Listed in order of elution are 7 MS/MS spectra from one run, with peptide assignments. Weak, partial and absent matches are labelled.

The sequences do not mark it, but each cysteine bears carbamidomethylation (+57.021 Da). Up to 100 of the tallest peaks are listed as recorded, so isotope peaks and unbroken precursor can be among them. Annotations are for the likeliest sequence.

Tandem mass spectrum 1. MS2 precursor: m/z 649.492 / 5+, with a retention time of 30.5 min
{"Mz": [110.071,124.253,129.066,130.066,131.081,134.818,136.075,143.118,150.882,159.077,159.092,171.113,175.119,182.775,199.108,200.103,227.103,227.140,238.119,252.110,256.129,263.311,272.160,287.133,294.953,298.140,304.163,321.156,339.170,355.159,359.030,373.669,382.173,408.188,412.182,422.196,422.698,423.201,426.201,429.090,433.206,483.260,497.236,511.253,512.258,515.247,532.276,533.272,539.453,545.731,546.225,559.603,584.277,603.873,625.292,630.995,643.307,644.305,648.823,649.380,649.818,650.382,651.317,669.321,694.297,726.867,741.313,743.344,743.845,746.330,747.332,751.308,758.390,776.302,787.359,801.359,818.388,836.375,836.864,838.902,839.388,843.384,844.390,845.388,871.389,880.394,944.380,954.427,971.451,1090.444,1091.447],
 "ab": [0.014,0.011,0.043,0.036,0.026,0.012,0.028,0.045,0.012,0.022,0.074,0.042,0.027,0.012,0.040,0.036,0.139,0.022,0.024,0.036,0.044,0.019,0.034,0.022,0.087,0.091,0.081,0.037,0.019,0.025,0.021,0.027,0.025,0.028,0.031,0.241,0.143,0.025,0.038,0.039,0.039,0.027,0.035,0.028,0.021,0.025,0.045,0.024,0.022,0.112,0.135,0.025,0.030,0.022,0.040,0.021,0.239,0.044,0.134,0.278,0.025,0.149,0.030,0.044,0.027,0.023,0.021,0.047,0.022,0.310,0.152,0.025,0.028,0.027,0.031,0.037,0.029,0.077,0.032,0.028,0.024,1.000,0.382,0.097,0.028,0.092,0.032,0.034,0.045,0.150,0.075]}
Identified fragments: 175.119 -> y1, 304.163 -> y2, 433.206 -> y3, 746.330 -> y6, 373.669 -> y6(2+), 843.384 -> y7, 422.196 -> y7(2+), 971.451 -> y8, 743.344 -> y14(2+), 252.110 -> b2, 776.302 -> b8, 1090.444 -> b10, 545.731 -> b10(2+), 694.297 -> b13(2+), 751.308 -> b15(2+), 836.375 -> b17(2+), 287.133 -> y2-NH3, 954.427 -> y8-NH3, 944.380 -> b9-H2O, 129.066 -> internal AG, 131.081 -> internal AS-CO, 143.118 -> internal VA-CO, 159.077 -> internal AS, 171.113 -> internal VA, 199.108 -> internal PE-CO, 200.103 -> internal AQ, 227.103 -> internal PE, 238.119 -> internal ASP-H2O, 256.129 -> internal ASP, 298.140 -> internal PEA, 355.159 -> internal QPE, 412.182 -> internal PEAGG, 426.201 -> internal QPEA, 511.253 -> internal PEAGGV, 515.247 -> internal PGTTSA, 110.071 -> Imm-H, 159.092 -> Imm-W, 422.698 -> y7(2+) isotope, 423.201 -> y7(2+) 2nd isotope, 743.845 -> y14(2+) isotope, 747.332 -> y6 isotope, 844.390 -> y7 isotope, 845.388 -> y7 2nd isotope, 1091.447 -> b10 isotope
Leading candidate: NHHAGGDSWQPEAGGVASPGTTSAQPPSEEER
Probability: 90%
Chemical formula: C134H199N43O52
Protein: Thyrotropin-releasing hormone-degrading ectoenzyme (TRHDE, Q9UKU6)

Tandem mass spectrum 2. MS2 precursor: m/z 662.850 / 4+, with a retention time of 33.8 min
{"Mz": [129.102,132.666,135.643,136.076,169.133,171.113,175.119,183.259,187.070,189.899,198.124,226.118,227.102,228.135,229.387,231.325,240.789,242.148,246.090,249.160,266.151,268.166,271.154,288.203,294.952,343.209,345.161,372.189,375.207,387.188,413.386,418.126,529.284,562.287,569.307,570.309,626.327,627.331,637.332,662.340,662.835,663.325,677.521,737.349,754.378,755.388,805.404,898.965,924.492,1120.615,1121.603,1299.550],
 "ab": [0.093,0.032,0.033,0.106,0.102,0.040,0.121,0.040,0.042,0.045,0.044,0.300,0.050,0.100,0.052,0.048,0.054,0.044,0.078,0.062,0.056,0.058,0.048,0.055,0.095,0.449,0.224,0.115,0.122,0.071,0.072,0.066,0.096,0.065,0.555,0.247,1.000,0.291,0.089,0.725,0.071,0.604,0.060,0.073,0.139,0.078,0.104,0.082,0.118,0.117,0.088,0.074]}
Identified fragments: 175.119 -> y1, 343.209 -> y3, 569.307 -> y5, 626.327 -> y6, 754.378 -> y7, 924.492 -> y9, 1120.615 -> y11, 372.189 -> b3, 637.332 -> b6, 226.118 -> b2-NH3, 171.113 -> internal VA, 227.102 -> internal EP, 228.135 -> internal VQ, 242.148 -> internal QL, 266.151 -> internal PPA, 268.166 -> internal PVA, 570.309 -> y5 isotope, 627.331 -> y6 isotope, 755.388 -> y7 isotope
Leading candidate: NKEPPAPAQQLQ[+0.9840]PQPVAVQGPEPAR
Probability: 25%
Runners-up: NKEPPAPAQQ[+0.9840]LQPQPVAVQGPEPAR (confidence 25%); NKEPPAPAQ[+0.9840]QLQPQPVAVQGPEPAR (confidence 20%); NKEPPAPAQQLQPQ[+0.9840]PVAVQGPEPAR (confidence 20%)
Positional isomers that this scan does not fully resolve.
Protein: Putative divalent cation/proton antiporter TMEM165 (TMEM165, Q9HC07)

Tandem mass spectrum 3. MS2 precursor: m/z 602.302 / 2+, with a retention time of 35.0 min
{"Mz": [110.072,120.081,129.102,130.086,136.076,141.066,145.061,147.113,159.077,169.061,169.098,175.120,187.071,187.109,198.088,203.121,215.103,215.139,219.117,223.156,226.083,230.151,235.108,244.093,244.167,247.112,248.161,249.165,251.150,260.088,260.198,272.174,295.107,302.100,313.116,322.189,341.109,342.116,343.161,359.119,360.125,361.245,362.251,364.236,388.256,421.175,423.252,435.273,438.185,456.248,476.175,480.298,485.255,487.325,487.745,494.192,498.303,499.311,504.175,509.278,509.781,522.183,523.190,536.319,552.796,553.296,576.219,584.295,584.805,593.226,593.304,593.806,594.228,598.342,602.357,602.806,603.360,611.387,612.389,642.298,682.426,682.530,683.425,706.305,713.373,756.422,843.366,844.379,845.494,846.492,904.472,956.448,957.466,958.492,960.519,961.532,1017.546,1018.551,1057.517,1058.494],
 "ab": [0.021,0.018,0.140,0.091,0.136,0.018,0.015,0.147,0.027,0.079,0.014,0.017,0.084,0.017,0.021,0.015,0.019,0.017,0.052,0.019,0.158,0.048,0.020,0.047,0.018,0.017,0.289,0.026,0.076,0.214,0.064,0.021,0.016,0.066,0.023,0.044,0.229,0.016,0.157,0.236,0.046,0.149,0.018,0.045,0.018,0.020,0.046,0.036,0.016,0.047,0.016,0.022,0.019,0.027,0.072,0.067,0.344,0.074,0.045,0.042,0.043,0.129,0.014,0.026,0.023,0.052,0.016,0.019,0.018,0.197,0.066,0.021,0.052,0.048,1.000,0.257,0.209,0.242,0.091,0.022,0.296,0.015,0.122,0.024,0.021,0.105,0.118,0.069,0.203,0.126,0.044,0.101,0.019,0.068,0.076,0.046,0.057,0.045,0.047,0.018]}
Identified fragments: 147.113 -> y1, 248.161 -> y2, 361.245 -> y3, 498.303 -> y4, 611.387 -> y5, 682.426 -> y6, 845.494 -> y7, 423.252 -> y7(2+), 960.519 -> y8, 1017.546 -> y9, 509.278 -> y9(2+), 552.796 -> y10(2+), 187.071 -> b2, 244.093 -> b3, 359.119 -> b4, 522.183 -> b5, 593.226 -> b6, 706.305 -> b7, 843.366 -> b8, 956.448 -> b9, 129.102 -> y1-H2O, 130.086 -> y1-NH3, 230.151 -> y2-H2O, 480.298 -> y4-H2O, 169.061 -> b2-H2O, 226.083 -> b3-H2O, 341.109 -> b4-H2O, 504.175 -> b5-H2O, 159.077 -> a2, 494.192 -> a5, 593.304 -> precursor-H2O(2+), 145.061 -> internal SG, 215.139 -> internal IT, 223.156 -> internal LH-CO, 235.108 -> internal YA, 251.150 -> internal LH, 260.088 -> internal SGD, 322.189 -> internal ALH, 364.236 -> internal LHI, 435.273 -> internal ALHI, 485.255 -> internal YALH, 110.072 -> Imm-H, 136.076 -> Imm-Y, 249.165 -> y2 isotope, 342.116 -> b4-H2O isotope, 360.125 -> b4 isotope, 362.251 -> y3 isotope, 499.311 -> y4 isotope, 509.781 -> y9(2+) isotope, 523.190 -> b5 isotope, 593.806 -> precursor-H2O(2+) isotope, 594.228 -> b6 isotope, 612.389 -> y5 isotope, 683.425 -> y6 isotope, 846.492 -> y7 isotope, 1018.551 -> y9 isotope
Leading candidate: [+42.0106]-GSGDYALHITK
Probability: 99%
Chemical formula: C53H82N14O18
Protein: Thyrotropin-releasing hormone-degrading ectoenzyme (TRHDE, Q9UKU6)

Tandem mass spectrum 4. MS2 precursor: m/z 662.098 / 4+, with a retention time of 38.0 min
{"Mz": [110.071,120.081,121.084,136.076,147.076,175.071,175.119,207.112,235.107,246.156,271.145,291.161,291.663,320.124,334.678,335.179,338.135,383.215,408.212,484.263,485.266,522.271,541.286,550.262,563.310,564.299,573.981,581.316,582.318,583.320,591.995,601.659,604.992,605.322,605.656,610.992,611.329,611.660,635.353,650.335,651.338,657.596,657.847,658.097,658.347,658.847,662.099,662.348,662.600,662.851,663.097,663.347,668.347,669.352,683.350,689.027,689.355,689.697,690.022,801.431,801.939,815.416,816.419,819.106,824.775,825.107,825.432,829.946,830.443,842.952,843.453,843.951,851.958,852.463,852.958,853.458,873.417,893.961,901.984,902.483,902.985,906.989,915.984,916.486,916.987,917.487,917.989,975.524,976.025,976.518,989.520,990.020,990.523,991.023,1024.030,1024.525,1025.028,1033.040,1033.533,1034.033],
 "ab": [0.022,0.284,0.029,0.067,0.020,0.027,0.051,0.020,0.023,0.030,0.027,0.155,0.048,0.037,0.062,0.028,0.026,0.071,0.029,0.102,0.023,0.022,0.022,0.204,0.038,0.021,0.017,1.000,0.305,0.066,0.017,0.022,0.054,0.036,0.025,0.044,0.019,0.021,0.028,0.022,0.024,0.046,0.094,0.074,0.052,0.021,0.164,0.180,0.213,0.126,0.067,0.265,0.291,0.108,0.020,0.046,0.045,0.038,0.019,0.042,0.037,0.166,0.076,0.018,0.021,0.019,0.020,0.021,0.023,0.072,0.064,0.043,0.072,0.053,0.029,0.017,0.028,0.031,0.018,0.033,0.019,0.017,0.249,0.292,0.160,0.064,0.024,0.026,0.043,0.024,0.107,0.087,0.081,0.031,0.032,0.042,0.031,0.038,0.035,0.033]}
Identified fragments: 175.119 -> y1, 246.156 -> y2, 383.215 -> y3, 484.263 -> y4, 581.316 -> y5, 291.161 -> y5(2+), 668.347 -> y6, 334.678 -> y6(2+), 815.416 -> y7, 408.212 -> y7(2+), 175.071 -> b2, 338.135 -> b3, 873.417 -> b8, 801.431 -> b14(2+), 851.958 -> b15(2+), 915.984 -> b16(2+), 610.992 -> b16(3+), 989.520 -> b17(2+), 1033.040 -> b18(2+), 689.027 -> b18(3+), 563.310 -> y5-H2O, 650.335 -> y6-H2O, 320.124 -> b3-H2O, 842.952 -> b15-H2O(2+), 1024.030 -> b18-H2O(2+), 147.076 -> a2, 657.596 -> precursor-H2O(4+), 657.847 -> precursor-NH3(4+), 662.099 -> precursor(4+), 207.112 -> internal FS-CO, 235.107 -> internal FS, 110.071 -> Imm-H, 120.081 -> Imm-F, 136.076 -> Imm-Y, 121.084 -> Imm-F isotope, 291.663 -> y5(2+) isotope, 335.179 -> y6(2+) isotope, 485.266 -> y4 isotope, 582.318 -> y5 isotope, 583.320 -> y5 2nd isotope, 611.329 -> b16(3+) isotope, 611.660 -> b16(3+) 2nd isotope, 658.097 -> precursor-NH3(4+) isotope, 658.347 -> precursor-NH3(4+) 2nd isotope, 662.348 -> precursor(4+) isotope, 662.600 -> precursor(4+) 2nd isotope, 662.851 -> precursor(4+) 3rd isotope, 669.352 -> y6 isotope, 801.939 -> b14(2+) isotope, 816.419 -> y7 isotope, 843.453 -> b15-H2O(2+) isotope, 843.951 -> b15-H2O(2+) 2nd isotope, 852.463 -> b15(2+) isotope, 852.958 -> b15(2+) 2nd isotope, 853.458 -> b15(2+) 3rd isotope, 916.486 -> b16(2+) isotope, 916.987 -> b16(2+) 2nd isotope, 917.487 -> b16(2+) 3rd isotope, 990.020 -> b17(2+) isotope, 990.523 -> b17(2+) 2nd isotope, 991.023 -> b17(2+) 3rd isotope, 1024.525 -> b18-H2O(2+) isotope, 1025.028 -> b18-H2O(2+) 2nd isotope, 1033.533 -> b18(2+) isotope, 1034.033 -> b18(2+) 2nd isotope
Leading candidate: SSYVLHGERRFLGVTQFSPTHAR
Probability: 99%
Chemical formula: C118H181N37O33
Protein: Thyrotropin-releasing hormone-degrading ectoenzyme (TRHDE, Q9UKU6)

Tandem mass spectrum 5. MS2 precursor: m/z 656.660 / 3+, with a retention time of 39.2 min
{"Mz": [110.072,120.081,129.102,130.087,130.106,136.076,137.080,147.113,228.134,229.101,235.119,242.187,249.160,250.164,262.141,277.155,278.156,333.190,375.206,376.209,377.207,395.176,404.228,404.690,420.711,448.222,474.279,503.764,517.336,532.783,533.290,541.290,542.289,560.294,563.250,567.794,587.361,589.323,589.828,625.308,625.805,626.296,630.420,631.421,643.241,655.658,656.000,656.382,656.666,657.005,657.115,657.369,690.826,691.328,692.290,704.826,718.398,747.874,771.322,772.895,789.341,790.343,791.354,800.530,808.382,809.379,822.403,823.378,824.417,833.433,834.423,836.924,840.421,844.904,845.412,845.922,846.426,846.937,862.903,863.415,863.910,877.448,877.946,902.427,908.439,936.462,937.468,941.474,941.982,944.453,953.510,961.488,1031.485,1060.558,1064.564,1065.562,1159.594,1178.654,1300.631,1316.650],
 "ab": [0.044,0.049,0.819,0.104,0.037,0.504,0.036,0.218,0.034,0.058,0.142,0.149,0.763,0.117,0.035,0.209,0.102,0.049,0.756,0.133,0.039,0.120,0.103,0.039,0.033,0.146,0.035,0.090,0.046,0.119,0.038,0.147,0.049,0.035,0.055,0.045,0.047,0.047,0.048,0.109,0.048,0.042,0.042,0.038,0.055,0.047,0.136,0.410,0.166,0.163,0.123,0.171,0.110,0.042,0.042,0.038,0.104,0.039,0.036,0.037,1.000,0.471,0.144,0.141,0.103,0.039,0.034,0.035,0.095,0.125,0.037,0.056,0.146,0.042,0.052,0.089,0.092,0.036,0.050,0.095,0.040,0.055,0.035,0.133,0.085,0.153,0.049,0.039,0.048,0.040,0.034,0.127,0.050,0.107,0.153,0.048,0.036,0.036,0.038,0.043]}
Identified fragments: 147.113 -> y1, 375.206 -> y3, 474.279 -> y4, 587.361 -> y5, 718.398 -> y6, 833.433 -> y7, 961.488 -> y8, 1060.558 -> y9, 845.922 -> y14(2+), 277.155 -> b2, 808.382 -> b6, 404.690 -> b6(2+), 503.764 -> b8(2+), 567.794 -> b9(2+), 625.308 -> b10(2+), 690.826 -> b11(2+), 845.412 -> b14(2+), 129.102 -> y1-H2O, 130.087 -> y1-NH3, 944.453 -> y8-NH3, 772.895 -> y13-NH3(2+), 836.924 -> b14-NH3(2+), 902.427 -> b15-NH3(2+), 249.160 -> a2, 228.134 -> internal VQ, 229.101 -> internal PM, 110.072 -> Imm-H, 136.076 -> Imm-Y, 130.106 -> y1-H2O isotope, 137.080 -> Imm-Y isotope, 250.164 -> a2 isotope, 376.209 -> y3 isotope, 625.805 -> b10(2+) isotope, 691.328 -> b11(2+) isotope, 809.379 -> b6 isotope, 846.426 -> y14(2+) isotope
Leading candidate: LYEQHHVVQDMLVPMK via the M+1 peak
Probability: 90%
Chemical formula: C88H139N23O24S2
Protein: Delta(24)-sterol reductase (DHCR24, Q15392)

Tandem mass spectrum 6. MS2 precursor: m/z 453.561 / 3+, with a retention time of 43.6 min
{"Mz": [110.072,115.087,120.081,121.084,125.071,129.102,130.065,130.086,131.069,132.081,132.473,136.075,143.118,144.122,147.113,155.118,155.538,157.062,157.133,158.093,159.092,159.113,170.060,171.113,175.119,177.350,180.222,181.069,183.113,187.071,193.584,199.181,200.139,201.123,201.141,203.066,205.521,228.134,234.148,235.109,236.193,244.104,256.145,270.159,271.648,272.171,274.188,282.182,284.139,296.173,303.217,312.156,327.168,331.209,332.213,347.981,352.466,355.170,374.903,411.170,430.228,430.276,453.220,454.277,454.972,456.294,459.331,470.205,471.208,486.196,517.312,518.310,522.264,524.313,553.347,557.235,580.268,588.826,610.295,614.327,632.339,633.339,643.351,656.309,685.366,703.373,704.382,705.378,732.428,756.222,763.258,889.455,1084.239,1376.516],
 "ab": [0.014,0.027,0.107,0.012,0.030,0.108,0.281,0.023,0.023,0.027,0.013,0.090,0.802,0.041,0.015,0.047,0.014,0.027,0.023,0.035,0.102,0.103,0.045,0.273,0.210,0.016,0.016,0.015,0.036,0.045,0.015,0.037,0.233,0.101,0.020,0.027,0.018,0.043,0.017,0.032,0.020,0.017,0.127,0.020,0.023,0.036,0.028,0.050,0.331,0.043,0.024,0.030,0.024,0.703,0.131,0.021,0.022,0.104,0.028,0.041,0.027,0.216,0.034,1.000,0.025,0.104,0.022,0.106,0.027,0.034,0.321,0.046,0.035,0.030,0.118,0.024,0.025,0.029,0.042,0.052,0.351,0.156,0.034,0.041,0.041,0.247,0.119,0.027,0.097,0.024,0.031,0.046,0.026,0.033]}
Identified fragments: 175.119 -> y1, 274.188 -> y2, 331.209 -> y3, 430.276 -> y4, 517.312 -> y5, 632.339 -> y6, 703.373 -> y7, 889.455 -> y8, 171.113 -> b2, 656.309 -> b6, 158.093 -> y1-NH3, 614.327 -> y6-H2O, 685.366 -> y7-H2O, 143.118 -> a2, 183.113 -> internal LS-H2O, 187.071 -> internal AD, 201.123 -> internal LS, 203.066 -> internal SD, 256.145 -> internal PW-CO, 284.139 -> internal PW, 470.205 -> internal DPWA, 486.196 -> internal SDPW, 557.235 -> internal PWADS, 159.092 -> Imm-W, 144.122 -> a2 isotope, 332.213 -> y3 isotope, 471.208 -> internal DPWA isotope, 633.339 -> y6 isotope, 704.382 -> y7 isotope
Leading candidate: GLSDPWADSVGVR
Probability: 99%
Chemical formula: C59H91N17O20
Protein: Thyrotropin-releasing hormone-degrading ectoenzyme (TRHDE, Q9UKU6)

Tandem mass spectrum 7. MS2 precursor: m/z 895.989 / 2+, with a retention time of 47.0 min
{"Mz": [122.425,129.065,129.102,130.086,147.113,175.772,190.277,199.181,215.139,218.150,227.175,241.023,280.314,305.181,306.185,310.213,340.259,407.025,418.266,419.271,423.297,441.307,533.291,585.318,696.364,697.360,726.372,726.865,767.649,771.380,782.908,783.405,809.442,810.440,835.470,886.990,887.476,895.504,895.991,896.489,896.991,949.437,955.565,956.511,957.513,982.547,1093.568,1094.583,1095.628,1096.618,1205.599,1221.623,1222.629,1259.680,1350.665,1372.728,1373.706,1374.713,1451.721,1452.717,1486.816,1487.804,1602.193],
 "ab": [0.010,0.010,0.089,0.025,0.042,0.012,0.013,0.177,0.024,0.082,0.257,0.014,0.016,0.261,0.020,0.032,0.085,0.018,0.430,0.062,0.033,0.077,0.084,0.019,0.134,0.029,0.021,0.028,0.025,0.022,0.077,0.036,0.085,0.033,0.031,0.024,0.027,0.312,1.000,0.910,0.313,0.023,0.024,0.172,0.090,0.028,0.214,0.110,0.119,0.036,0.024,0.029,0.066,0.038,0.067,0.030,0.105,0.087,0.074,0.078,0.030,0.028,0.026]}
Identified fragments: 147.113 -> y1, 218.150 -> y2, 305.181 -> y3, 418.266 -> y4, 533.291 -> y5, 696.364 -> y6, 809.442 -> y7, 956.511 -> y8, 1093.568 -> y9, 1221.623 -> y10, 1350.665 -> y11, 1451.721 -> y12, 726.372 -> y12(2+), 782.908 -> y13(2+), 227.175 -> b2, 340.259 -> b3, 441.307 -> b4, 835.470 -> b7, 982.547 -> b8, 1095.628 -> b9, 1373.706 -> b11, 1486.816 -> b12, 129.102 -> y1-H2O, 130.086 -> y1-NH3, 423.297 -> b4-H2O, 199.181 -> a2, 886.990 -> precursor-H2O(2+), 887.476 -> precursor-NH3(2+), 895.991 -> precursor(2+), 215.139 -> internal IT, 306.185 -> y3 isotope, 419.271 -> y4 isotope, 783.405 -> y13(2+) isotope, 810.440 -> y7 isotope, 896.489 -> precursor(2+) isotope, 896.991 -> precursor(2+) 2nd isotope, 957.513 -> y8 isotope, 1374.713 -> b11 isotope, 1452.717 -> y12 isotope
Leading candidate: IIITQ[+0.9840]QHFIYDISAK
Probability: 70%
Runners-up: IIITQQ[+0.9840]HFIYDISAK (confidence 30%)
Positional isomers that this scan does not fully resolve.
Protein: Thyrotropin-releasing hormone-degrading ectoenzyme (TRHDE, Q9UKU6)

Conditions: In terms of species, the sample is from Homo sapiens. Enzymatic digestion was performed using trypsin. Dissociation method: HCD.